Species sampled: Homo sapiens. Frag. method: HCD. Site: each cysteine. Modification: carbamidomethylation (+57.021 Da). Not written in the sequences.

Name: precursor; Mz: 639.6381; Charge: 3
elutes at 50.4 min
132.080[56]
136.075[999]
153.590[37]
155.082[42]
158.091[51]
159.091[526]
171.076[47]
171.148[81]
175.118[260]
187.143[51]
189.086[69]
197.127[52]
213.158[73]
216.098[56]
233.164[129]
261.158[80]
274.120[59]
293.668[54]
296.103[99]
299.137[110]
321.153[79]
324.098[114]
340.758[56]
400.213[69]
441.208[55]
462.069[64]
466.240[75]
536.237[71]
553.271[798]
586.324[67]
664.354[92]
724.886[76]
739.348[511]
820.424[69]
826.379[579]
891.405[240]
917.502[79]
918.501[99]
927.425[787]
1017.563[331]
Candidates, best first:
1. YKLVCYYTSWSQYR (0.99)
Elemental formula: C90H125N21O24S; Calculated mass: 1915.8927 Da; Precursor mass error: -0.1 ppm; Neutral mass: 1915.892 Da; Stretches of unproven order: Y1-Y7, Q12-Y13
Ion assignments: 175.118: y1 +R | 466.240: y3 +QY | 553.271: y4 +S | 739.348: y5 +W | 826.379: y6 +S | 927.425: y7 +T | 158.091: y1-17 | 321.153: y2-17 | 171.076: int TS-18 | 189.086: int TS | 213.158: int LV | 216.098: int SQ | 274.120: int SW | 296.103: int CY-28 | 324.098: int CY | 136.075: imm. Y | 159.091: imm. W